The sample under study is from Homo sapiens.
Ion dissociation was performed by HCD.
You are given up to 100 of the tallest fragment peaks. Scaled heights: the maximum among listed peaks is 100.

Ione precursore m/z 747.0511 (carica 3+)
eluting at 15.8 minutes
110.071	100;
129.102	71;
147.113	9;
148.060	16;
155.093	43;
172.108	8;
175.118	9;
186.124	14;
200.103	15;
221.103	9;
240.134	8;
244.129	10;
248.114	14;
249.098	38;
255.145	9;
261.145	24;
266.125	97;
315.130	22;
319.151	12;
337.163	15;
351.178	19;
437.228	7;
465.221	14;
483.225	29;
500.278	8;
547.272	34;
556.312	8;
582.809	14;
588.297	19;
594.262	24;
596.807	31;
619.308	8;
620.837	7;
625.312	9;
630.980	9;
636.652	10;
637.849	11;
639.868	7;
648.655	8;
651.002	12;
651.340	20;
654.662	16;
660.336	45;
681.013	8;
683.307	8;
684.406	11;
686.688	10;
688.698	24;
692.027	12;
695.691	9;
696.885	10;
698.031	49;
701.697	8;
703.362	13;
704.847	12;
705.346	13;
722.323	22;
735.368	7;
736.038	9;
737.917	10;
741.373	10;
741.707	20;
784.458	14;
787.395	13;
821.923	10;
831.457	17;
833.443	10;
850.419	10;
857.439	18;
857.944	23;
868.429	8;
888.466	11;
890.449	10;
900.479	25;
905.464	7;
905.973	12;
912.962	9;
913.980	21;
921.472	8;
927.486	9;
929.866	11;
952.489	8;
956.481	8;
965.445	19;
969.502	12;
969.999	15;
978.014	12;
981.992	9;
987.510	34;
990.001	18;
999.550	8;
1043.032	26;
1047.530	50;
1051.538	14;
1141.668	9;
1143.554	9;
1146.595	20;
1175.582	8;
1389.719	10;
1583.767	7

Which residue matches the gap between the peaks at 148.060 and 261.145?
With a residue mass of 113.084, leucine or isoleucine (L/I) matches the gap of 113.085.

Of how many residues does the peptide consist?
19 residues.

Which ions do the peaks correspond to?
immonium H = 110.071; b2 = 266.125; y9 = 1047.530; b2-NH3 = 249.098; y17 2+ = 987.510; b9 2+ = 547.272; b10 2+ = 596.807; b8 2+ = 483.225; y18-NH3 2+ = 1043.032; b5 = 594.262; y2 = 261.145; int(DQA) = 315.130; b6 = 722.323; parent-NH3 3+ iso1 = 741.707; y10 = 1146.595; b8 = 965.445; b10-NH3 2+ = 588.297; b17 2+ = 990.001; y7 = 831.457; y1 = 148.060; int(QA) = 200.103; b3 = 337.163; y18 2+ = 1051.538; b2-H2O = 248.114; b4 = 465.221; b12 2+ iso1 = 705.346; y6 = 703.362; b3-H2O = 319.151; b12 2+ = 704.847; y11 2+ = 637.849; parent-NH3 3+ = 741.373; b7 = 850.419; int(KD) = 244.129; b15 2+ = 890.449; y12 = 1389.719; int(QA-CO) = 172.108; int(QKDK) = 500.278; b10-NH3 = 1175.582; a4 = 437.228

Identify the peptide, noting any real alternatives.
HQAQEQKDKVSEKKDQALE - 99%

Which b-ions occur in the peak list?
b2, b3, b4, b5, b6, b7, b8, b9, b10, b12, b15 and b17.

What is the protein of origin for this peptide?
Microtubule-associated protein 1A (MAP1A, P78559), residues 1534 to 1552.

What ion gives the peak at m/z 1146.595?
You are looking at y10 at m/z 1146.595, which corresponds to the last 10 residues (VSEKKDQALE), charge 1+.